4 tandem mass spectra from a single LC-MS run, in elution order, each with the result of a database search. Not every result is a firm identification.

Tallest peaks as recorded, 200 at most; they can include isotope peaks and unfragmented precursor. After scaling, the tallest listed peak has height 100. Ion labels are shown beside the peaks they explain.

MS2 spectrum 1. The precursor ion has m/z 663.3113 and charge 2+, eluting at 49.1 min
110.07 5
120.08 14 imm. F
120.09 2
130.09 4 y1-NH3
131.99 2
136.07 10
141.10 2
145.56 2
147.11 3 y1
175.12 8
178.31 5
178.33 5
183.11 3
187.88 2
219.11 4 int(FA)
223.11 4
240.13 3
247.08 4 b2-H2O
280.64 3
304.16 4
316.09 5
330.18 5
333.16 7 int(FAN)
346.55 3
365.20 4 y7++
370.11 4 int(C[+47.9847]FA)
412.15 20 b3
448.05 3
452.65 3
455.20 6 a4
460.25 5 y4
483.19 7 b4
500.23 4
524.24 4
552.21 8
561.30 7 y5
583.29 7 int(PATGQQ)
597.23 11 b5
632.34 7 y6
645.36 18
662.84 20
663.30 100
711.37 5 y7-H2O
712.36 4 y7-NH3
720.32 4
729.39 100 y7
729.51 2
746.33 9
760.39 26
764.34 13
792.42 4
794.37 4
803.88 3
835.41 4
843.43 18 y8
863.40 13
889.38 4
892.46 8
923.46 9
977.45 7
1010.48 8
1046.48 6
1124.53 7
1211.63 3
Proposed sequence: LC[+47.9847]FANPATGQQK
Estimated probability: 0.85
Lower-ranked matches: another sequence or form [0.15]
Chemical formula: C55H88N16O20S
Mass error: -0.1 ppm

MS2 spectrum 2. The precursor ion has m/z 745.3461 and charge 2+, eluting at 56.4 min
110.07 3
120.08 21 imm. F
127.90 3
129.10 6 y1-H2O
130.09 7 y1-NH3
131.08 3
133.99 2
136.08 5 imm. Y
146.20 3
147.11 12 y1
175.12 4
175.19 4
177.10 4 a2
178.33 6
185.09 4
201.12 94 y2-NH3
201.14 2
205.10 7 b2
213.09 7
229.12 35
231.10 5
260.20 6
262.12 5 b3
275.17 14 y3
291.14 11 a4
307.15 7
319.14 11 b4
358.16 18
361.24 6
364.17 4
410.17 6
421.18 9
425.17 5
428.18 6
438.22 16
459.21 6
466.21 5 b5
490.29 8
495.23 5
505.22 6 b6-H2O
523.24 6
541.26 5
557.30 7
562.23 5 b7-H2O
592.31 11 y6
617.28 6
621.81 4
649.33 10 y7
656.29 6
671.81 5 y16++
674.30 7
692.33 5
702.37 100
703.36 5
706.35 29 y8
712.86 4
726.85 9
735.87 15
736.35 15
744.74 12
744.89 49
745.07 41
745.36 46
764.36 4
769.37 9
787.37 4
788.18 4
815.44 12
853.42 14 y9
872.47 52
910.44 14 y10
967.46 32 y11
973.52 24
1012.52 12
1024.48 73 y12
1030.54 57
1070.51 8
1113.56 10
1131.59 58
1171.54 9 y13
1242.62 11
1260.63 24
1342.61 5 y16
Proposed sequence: FGGGFGGGFGGPGYGAK
Estimated probability: 0.99
Chemical formula: C70H92N18O19
Mass error: -0.6 ppm

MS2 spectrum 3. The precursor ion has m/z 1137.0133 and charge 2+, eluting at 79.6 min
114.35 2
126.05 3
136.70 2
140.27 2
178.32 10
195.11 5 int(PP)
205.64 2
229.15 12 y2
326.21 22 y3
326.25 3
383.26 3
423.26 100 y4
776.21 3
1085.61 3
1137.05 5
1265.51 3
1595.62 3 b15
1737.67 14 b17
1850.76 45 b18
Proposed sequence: SSEDAMAYAMNHSAEAAIPPPL
Estimated probability: 0.60
Lower-ranked matches: another sequence or form [0.40]

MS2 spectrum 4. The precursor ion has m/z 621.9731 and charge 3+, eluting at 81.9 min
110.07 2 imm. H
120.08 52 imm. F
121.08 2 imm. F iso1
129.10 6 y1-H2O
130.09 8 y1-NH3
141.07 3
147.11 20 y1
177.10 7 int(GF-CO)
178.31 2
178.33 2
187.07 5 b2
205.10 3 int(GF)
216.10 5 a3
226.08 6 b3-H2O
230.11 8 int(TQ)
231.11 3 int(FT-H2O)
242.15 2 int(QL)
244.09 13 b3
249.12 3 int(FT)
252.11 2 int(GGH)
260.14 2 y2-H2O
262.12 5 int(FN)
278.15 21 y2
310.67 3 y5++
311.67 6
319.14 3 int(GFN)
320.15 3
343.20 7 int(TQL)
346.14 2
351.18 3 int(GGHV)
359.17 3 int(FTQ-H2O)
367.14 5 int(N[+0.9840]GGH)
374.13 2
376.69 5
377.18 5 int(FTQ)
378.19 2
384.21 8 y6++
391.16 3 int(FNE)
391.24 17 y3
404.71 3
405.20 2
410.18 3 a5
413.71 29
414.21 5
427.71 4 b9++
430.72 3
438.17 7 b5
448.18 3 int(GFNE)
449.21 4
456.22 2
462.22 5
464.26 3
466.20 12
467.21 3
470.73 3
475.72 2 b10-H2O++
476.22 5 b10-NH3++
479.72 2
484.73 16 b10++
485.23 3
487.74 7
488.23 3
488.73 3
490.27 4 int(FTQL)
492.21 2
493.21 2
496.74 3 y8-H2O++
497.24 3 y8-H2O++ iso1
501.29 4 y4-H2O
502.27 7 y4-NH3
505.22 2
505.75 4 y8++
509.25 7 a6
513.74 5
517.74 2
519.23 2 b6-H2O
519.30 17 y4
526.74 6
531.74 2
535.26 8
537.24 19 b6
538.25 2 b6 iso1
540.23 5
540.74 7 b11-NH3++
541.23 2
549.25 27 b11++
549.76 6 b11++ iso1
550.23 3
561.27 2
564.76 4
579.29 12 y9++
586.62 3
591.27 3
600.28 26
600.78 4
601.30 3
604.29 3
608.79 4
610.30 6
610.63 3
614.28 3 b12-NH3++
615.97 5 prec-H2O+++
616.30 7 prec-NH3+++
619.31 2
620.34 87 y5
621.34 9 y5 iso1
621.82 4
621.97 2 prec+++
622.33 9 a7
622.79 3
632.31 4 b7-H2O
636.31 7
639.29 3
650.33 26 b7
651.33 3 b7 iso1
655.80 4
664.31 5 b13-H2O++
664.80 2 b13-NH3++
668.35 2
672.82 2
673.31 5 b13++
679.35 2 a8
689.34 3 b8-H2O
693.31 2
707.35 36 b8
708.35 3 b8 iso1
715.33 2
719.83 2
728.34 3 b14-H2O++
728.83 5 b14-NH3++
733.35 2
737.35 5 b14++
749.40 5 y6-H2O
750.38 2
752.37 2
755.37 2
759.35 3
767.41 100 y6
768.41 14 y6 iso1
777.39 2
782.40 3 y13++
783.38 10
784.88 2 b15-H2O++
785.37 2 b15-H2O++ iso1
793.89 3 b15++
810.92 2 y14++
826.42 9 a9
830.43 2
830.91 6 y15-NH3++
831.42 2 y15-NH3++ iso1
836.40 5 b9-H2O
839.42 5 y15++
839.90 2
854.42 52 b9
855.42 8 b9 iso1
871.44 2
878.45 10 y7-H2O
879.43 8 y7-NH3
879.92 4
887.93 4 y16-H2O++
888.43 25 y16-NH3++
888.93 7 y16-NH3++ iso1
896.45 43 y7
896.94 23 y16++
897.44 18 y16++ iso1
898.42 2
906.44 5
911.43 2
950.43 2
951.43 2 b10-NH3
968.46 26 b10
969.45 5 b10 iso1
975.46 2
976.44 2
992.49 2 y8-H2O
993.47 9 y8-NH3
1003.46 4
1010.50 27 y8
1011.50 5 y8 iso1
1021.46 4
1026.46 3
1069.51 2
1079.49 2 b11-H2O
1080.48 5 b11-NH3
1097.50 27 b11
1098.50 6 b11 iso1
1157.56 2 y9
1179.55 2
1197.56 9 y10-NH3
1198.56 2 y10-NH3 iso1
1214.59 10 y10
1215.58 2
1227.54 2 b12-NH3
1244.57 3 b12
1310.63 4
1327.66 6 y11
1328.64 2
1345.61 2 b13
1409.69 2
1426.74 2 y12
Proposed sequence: AN[+0.9840]GGHVLGFNEFTQLMK
Estimated probability: 0.99
Chemical formula: C83H126N22O25S
Mass error: -0.6 ppm

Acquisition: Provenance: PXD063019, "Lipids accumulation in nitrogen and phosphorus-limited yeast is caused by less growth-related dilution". The study covers Yarrowia lipolytica and Rhodotorula toruloides. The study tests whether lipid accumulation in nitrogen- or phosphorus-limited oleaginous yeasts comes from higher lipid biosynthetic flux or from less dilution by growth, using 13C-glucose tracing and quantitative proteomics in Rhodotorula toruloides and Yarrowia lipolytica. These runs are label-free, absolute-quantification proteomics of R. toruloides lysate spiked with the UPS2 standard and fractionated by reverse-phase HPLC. Sample details: strain: IFO0880; material: cells; method: label-free data-dependent acquisition, Orbitrap Fusion Lumos. Digestion protease: trypsin. Fragmentation technique: HCD.